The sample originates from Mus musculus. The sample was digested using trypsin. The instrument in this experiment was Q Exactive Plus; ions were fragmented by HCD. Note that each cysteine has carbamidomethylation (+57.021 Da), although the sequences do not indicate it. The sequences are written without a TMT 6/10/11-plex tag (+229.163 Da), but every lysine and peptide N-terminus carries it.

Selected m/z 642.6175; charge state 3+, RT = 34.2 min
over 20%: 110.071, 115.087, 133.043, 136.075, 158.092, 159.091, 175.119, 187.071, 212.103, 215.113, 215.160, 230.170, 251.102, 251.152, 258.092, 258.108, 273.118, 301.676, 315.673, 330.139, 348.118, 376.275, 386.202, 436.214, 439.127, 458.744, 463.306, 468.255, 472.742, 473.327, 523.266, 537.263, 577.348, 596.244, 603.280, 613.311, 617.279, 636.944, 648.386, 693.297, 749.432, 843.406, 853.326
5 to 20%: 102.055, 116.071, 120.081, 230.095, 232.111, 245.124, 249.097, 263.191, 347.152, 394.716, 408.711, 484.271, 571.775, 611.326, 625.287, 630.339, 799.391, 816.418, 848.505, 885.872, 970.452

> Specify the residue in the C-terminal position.
Arginine (R).

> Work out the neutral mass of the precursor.
The value is 1924.831 Da, the product of (m/z − 1.00728) and 3.

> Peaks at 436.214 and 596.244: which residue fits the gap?
With a residue mass of 160.031, cysteine (C) with carbamidomethylation matches the gap of 160.030.

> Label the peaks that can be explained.
y1 = 175.119, y4 = 436.214, y5 = 596.244, y6 = 693.297, y6(2+) = 347.152, y7 = 853.326, b2(2+) = 251.152, b3 = 630.339, b3(2+) = 315.673, b4 = 816.418, b4(2+) = 408.711, b5(2+) = 472.742, b6(2+) = 537.263, b7(2+) = 617.279, y1-NH3 = 158.092, y2-NH3 = 245.124, b2-NH3 = 484.271, b3-NH3 = 613.311, b4-NH3 = 799.391, precursor-NH3(3+) = 636.944, E immonium = 102.055, C(cam) immonium = 133.043, W immonium = 159.091, whole tag = 230.170

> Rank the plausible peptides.
RDEWQECPCSSSR
How sure: 0.99

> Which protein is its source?
Kelch repeat and BTB domain-containing protein 11 (Kbtbd11, Q8BNW9), residues 483 to 495.